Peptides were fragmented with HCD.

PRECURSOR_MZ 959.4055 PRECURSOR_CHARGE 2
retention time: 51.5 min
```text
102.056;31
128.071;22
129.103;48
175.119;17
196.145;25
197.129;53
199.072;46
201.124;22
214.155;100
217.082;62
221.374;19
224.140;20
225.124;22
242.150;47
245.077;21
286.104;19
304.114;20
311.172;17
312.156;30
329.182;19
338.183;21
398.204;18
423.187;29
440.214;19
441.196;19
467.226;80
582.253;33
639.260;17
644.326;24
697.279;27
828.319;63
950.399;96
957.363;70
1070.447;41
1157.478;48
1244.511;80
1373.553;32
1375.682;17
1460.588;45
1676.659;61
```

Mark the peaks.
- imm(E), 102.056
- int(SE-H2O), 199.072
- int(LS), 201.124
- a2, 214.155
- int(SE), 217.082
- b2-H2O, 224.140
- b2-NH3, 225.124
- b2, 242.150
- int(DE), 245.077
- int(SES-H2O), 286.104
- int(SES), 304.114
- b3-H2O, 311.172
- b3-NH3, 312.156
- b3, 329.182
- y2, 338.183
- b4-H2O, 440.214
- b4-NH3, 441.196
- y3, 467.226
- y4, 582.253
- y5, 697.279
- y6, 828.319
- precursor-H2O^2, 950.399
- y7, 957.363
- y8, 1070.447
- y9, 1157.478
- y10, 1244.511
- y11, 1373.553
- y12, 1460.588
- y14, 1676.659

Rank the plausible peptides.
QLSESESSLEMDDERY
Confidence: 99%